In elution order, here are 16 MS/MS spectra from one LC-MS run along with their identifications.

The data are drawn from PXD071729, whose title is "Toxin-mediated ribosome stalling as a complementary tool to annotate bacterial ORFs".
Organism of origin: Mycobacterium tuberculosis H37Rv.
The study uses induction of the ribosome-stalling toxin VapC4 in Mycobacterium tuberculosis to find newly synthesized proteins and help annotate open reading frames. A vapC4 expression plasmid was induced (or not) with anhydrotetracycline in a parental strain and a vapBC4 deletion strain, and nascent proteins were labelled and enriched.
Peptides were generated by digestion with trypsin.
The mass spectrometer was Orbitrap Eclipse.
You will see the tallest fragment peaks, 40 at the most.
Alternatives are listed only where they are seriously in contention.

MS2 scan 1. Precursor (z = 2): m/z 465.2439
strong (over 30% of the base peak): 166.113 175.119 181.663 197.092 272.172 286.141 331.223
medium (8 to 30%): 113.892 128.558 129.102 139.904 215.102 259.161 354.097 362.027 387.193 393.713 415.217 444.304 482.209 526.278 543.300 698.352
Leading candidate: [Acetyl]-TAATPDRR
Confidence in the match: firm, 99%
Theoretical neutral mass: 928.4726 Da | Explained intensity: 47%
Fragment matches:
m/z 175.119: y1 +R
m/z 331.223: y2 +R
m/z 543.300: y4 +PD
m/z 393.713: y7^2 +AAT
m/z 215.102: b2 +[Acetyl]-TA
m/z 286.141: b3 +A
m/z 387.193: b4 +T
m/z 526.278: y4-17
m/z 698.352: y6-17
m/z 197.092: b2-18

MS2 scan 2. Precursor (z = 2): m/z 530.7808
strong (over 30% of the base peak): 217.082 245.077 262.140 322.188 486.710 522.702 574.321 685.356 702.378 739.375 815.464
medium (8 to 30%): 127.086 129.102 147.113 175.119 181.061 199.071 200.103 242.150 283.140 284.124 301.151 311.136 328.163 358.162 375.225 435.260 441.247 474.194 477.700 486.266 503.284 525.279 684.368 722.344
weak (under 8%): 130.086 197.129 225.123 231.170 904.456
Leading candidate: RAAPEVDFR
Confidence in the match: good, 95%
Theoretical neutral mass: 1059.5461 Da | Explained intensity: 21%
Fragment matches:
m/z 175.119: y1 +R
m/z 322.188: y2 +F
m/z 904.456: y8
m/z 525.279: b5
m/z 739.375: b7 +VD
m/z 722.344: b7-17
Looks chimeric with: DELQAQIDK (2+, m/z 530.27): y1 147.113, b2 245.077, y2 262.140, b3 358.162, y3 375.225, y4 503.284, y5 574.321, y6 702.378, y7 815.464

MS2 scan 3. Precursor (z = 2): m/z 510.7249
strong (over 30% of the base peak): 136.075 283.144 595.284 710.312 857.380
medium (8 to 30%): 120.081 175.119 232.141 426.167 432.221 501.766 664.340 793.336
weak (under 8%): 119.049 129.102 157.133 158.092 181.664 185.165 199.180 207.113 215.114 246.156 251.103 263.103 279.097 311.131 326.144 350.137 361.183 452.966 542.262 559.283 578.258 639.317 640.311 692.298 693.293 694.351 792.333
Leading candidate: YFDYAEGR
Confidence in the match: firm, 99%
Theoretical neutral mass: 1019.4349 Da | Explained intensity: 82%
Fragment matches:
m/z 175.119: y1 +R
m/z 232.141: y2 +G
m/z 361.183: y3 +E
m/z 432.221: y4 +A
m/z 595.284: y5 +Y
m/z 710.312: y6 +D
m/z 857.380: y7 +F
m/z 426.167: b3 +YFD
m/z 158.092: y1-17
m/z 215.114: y2-17
m/z 578.258: y5-17
m/z 692.298: y6-18
m/z 283.144: a2
m/z 251.103: int DY-28
m/z 263.103: int FD
m/z 279.097: int DY
m/z 350.137: int DYA
m/z 120.081: Imm-F
m/z 136.075: Imm-Y

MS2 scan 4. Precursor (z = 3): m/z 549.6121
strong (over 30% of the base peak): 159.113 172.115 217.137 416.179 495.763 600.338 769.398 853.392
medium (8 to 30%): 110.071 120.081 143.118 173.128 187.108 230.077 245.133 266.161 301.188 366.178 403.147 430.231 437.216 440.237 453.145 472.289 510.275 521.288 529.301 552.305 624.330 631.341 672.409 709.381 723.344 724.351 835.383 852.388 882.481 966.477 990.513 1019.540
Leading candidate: NDGIVEHITEVHQR
Confidence in the match: good, 90%
Theoretical neutral mass: 1645.8172 Da | Explained intensity: 23%
Fragment matches:
m/z 440.237: y3 +HQR
m/z 769.398: y6 +TEV
m/z 882.481: y7 +I
m/z 1019.540: y8 +H
m/z 510.275: y8^2
m/z 624.330: y10^2 +VE
m/z 709.381: y12^2 +GI
m/z 230.077: b2 +ND
m/z 366.178: int VEH
m/z 110.071: Imm-H

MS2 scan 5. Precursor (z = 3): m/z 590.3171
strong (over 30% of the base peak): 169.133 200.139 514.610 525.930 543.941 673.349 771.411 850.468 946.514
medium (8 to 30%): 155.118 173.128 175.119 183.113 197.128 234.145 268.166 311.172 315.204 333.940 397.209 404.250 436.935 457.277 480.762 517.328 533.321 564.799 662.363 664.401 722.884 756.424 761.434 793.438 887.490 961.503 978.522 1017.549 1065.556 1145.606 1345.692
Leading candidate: NLPVAEQAGQVEMVKR
Confidence in the match: firm, 99%
Theoretical neutral mass: 1767.9302 Da | Explained intensity: 46%
Fragment matches:
m/z 175.119: y1 +R
m/z 533.321: y4 +MVK
m/z 662.363: y5 +E
m/z 761.434: y6 +V
m/z 946.514: y8 +GQ
m/z 1017.549: y9 +A
m/z 1145.606: y10 +Q
m/z 1345.692: y12 +AE
m/z 673.349: y12^2
m/z 722.884: y13^2 +V
m/z 771.411: y14^2 +P
m/z 514.610: y14^3
m/z 564.799: y10-17^2
m/z 200.139: a2
m/z 268.166: int PVA
m/z 397.209: int PVAE
Looks chimeric with: LSQGEFIAVSK (2+, m/z 589.82): y2 234.145, y4 404.250, y6 664.401, y8 850.468, y9 978.522, y10 1065.556

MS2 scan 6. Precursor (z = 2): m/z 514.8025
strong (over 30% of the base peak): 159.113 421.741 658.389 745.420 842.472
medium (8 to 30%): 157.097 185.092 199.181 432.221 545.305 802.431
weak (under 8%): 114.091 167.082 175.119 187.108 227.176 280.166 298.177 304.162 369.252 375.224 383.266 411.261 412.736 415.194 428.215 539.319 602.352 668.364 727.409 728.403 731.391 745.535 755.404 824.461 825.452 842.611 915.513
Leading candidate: LLAEGGLIDK
Confidence in the match: good, 90%
Theoretical neutral mass: 1027.5914 Da | Explained intensity: 7%
Fragment matches:
m/z 375.224: y3 +IDK
m/z 602.352: y6 +GGL
m/z 731.391: y7 +E
m/z 802.431: y8 +A
m/z 915.513: y9 +L
m/z 227.176: b2 +LL
m/z 199.181: a2
Looks chimeric with: SVPSLLQER (2+, m/z 514.79): y1 175.119, b2 187.108, y2 304.162, y3 432.221, y4 545.305, y5 658.389, y6 745.420, y7 842.472

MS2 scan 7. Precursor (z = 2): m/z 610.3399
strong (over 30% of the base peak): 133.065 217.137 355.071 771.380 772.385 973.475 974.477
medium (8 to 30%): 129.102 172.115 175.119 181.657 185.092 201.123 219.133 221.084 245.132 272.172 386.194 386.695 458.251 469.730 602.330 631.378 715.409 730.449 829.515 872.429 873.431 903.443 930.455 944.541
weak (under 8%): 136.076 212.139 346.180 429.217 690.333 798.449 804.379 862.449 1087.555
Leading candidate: M[Oxidation]KDVVTELLR
Confidence in the match: good, 90%
Theoretical neutral mass: 1218.6642 Da | Explained intensity: 10%
Fragment matches:
m/z 175.119: y1 +R
m/z 631.378: y5
m/z 730.449: y6 +V
m/z 829.515: y7 +V
m/z 944.541: y8 +D
m/z 212.139: b2-64

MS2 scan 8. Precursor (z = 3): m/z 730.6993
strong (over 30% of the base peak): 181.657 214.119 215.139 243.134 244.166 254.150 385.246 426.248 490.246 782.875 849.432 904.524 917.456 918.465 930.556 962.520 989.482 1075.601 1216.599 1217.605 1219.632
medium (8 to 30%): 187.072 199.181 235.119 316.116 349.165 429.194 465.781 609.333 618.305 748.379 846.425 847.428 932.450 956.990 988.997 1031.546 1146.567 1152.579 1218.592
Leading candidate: VNIEVAPHNPAMDALQPAM[Oxidation]R
Confidence in the match: good, 90%
Theoretical neutral mass: 2189.0721 Da | Explained intensity: 26%
Fragment matches:
m/z 490.246: y4
m/z 618.305: y5 +Q
m/z 917.456: y8 +DAL
m/z 782.875: y14^2
m/z 932.450: y17^2 +EVA
m/z 988.997: y18^2 +I
m/z 214.119: b2 +VN
m/z 426.248: y4-64
m/z 956.990: y18-64^2
m/z 609.333: b6-17
m/z 349.165: int PHN
Looks chimeric with: ASIIILTSGTTGTPK (2+, m/z 730.42): y2 244.166, b4 385.246, y9 849.432, y10 962.520, y11 1075.601

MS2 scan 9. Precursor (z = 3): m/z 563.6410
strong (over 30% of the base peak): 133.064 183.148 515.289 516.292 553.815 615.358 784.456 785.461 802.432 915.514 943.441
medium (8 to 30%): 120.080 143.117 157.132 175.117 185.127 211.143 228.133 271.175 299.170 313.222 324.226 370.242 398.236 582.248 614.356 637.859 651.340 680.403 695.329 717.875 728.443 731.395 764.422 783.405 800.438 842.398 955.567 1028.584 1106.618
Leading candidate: GQQTPAPLLALETHGR
Confidence in the match: good, 90%
Theoretical neutral mass: 1687.9006 Da | Explained intensity: 9%
Fragment matches:
m/z 175.117: y1 +R
m/z 783.405: y7
m/z 1106.618: y10 +PLL
m/z 553.815: y10^2
m/z 637.859: y12^2 +PA
Looks chimeric with: GLGIGIVPAATR (2+, m/z 562.84): b3 228.133, b5 398.236, y5 515.289, y6 614.356, y8 784.456

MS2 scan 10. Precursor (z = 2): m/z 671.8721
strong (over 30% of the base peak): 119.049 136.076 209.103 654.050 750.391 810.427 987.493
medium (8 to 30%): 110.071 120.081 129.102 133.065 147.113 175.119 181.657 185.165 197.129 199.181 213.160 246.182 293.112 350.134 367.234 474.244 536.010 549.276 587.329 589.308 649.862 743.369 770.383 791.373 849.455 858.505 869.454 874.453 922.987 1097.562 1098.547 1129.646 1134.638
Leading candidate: HAEGIYVVIDVK
Confidence in the match: good, 90%
Theoretical neutral mass: 1341.7293 Da | Explained intensity: 22%
Fragment matches:
m/z 147.113: y1 +K
m/z 246.182: y2 +V
m/z 1134.638: y10
m/z 209.103: b2 +HA
m/z 770.383: b7
m/z 869.454: b8 +V
m/z 1097.562: b10 +ID
m/z 129.102: y1-18
m/z 110.071: Imm-H
m/z 136.076: Imm-Y

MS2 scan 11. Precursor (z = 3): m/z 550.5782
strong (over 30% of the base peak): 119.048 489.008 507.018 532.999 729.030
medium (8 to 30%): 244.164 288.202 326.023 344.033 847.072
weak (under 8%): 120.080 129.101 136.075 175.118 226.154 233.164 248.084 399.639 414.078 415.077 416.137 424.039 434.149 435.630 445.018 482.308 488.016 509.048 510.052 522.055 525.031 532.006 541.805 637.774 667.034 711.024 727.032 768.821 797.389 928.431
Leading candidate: IFDC[Carbamidomethyl]WMHEQDIR
Confidence in the match: good, 90%
Theoretical neutral mass: 1648.7126 Da | Explained intensity: 7%
Fragment matches:
m/z 175.118: y1 +R
m/z 288.202: y2 +I
m/z 797.389: y6
m/z 928.431: y7 +M
m/z 637.774: y9^2 +C[Carbamidomethyl]W
m/z 768.821: y11^2 +FD
m/z 233.164: a2
m/z 120.080: Imm-F

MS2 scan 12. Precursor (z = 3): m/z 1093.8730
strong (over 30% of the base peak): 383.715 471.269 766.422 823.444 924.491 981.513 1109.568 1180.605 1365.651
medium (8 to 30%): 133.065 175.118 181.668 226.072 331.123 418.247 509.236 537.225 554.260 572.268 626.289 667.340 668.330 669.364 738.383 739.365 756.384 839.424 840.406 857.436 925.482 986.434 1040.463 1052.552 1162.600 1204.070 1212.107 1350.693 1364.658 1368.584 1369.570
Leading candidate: GDNATLLATPADTGLSQSESGIAGAGTGPPTPGAAR
Confidence in the match: good, 90%
Theoretical neutral mass: 3278.6015 Da | Explained intensity: 75%
Fragment matches:
m/z 175.118: y1 +R
m/z 471.269: y5
m/z 669.364: y7 +PT
m/z 766.422: y8 +P
m/z 383.715: y8^2
m/z 823.444: y9 +G
m/z 924.491: y10 +T
m/z 981.513: y11 +G
m/z 1052.552: y12 +A
m/z 1109.568: y13 +G
m/z 1180.605: y14 +A
m/z 1212.107: y27^2
m/z 572.268: b6
m/z 756.384: b8 +LA
m/z 857.436: b9 +T
m/z 1162.600: y14-18
m/z 554.260: b6-18
m/z 667.340: b7-18
m/z 668.330: b7-17
m/z 738.383: b8-18
m/z 739.365: b8-17
m/z 839.424: b9-18
m/z 840.406: b9-17

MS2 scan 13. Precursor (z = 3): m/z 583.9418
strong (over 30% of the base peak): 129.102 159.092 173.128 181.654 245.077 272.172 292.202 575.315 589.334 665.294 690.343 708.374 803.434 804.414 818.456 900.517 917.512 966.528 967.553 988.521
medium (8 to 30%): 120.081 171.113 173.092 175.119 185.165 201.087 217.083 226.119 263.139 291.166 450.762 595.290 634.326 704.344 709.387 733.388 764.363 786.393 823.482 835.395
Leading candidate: AEAGATMEWIDGNIGSK
Confidence in the match: good, 90%
Theoretical neutral mass: 1748.8039 Da | Explained intensity: 25%
Fragment matches:
m/z 291.166: y3 +GSK
m/z 575.315: y6 +GNI
m/z 690.343: y7 +D
m/z 803.434: y8 +I
m/z 201.087: b2 +AE
m/z 129.102: y1-18
m/z 173.092: a2
m/z 159.092: Imm-W

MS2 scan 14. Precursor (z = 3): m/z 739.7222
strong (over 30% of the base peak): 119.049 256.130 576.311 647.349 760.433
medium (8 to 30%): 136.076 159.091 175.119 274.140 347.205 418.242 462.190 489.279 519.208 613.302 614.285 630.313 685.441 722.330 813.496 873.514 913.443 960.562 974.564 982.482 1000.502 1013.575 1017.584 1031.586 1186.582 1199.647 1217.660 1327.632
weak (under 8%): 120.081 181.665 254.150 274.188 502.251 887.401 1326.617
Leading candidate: SSVLDQEQLWGTLLASAAATR
Confidence in the match: firm, 99%
Theoretical neutral mass: 2216.1437 Da | Explained intensity: 70%
Fragment matches:
m/z 175.119: y1 +R
m/z 347.205: y3 +AT
m/z 418.242: y4 +A
m/z 489.279: y5 +A
m/z 576.311: y6 +S
m/z 647.349: y7 +A
m/z 760.433: y8 +L
m/z 873.514: y9 +L
m/z 974.564: y10 +T
m/z 1031.586: y11 +G
m/z 1217.660: y12 +W
m/z 274.140: b3 +SSV
m/z 502.251: b5 +LD
m/z 630.313: b6 +Q
m/z 1000.502: b9 +EQL
m/z 1186.582: b10 +W
m/z 1013.575: y11-18
m/z 1199.647: y12-18
m/z 256.130: b3-18
m/z 982.482: b9-18
m/z 1327.632: b12-17
m/z 159.091: Imm-W

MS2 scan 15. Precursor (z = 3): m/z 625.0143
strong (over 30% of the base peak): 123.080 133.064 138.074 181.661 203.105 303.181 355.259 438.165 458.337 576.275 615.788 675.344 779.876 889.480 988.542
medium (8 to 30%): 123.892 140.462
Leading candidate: TTVLLDEIVTLVGTDQR
Confidence in the match: good, 90%
Theoretical neutral mass: 1872.0204 Da | Explained intensity: 49%
Fragment matches:
m/z 303.181: y2 +QR
m/z 576.275: y5 +GTD
m/z 675.344: y6 +V
m/z 889.480: y8 +TL
m/z 988.542: y9 +V
m/z 203.105: b2 +TT

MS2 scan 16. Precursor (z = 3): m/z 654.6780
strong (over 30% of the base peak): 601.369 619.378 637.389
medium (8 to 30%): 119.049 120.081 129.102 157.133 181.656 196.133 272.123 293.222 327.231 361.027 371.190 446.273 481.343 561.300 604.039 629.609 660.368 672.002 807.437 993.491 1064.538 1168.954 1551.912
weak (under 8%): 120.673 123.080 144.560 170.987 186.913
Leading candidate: GVDVVLDSLAGEFVDASLR
Confidence in the match: good, 90%
Theoretical neutral mass: 1961.0106 Da | Explained intensity: 26%
Fragment matches:
m/z 446.273: y4
m/z 561.300: y5 +D
m/z 660.368: y6 +V
m/z 807.437: y7 +F
m/z 1064.538: y10 +AGE
m/z 272.123: b3 +GVD
m/z 371.190: b4 +V
m/z 129.102: a2
m/z 120.081: Imm-F